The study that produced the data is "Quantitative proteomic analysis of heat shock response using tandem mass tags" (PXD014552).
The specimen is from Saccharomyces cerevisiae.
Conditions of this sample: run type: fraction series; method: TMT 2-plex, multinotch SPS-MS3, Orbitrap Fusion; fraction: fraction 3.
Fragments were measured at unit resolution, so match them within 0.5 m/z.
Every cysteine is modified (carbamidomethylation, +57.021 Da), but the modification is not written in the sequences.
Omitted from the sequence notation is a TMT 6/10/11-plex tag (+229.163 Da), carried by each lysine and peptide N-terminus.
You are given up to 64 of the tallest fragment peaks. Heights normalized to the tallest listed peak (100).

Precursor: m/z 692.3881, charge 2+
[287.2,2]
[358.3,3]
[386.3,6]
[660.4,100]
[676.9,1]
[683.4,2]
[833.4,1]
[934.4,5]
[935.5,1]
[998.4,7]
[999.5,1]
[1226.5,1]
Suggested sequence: unassigned
Neutral mass: 1382.762 Da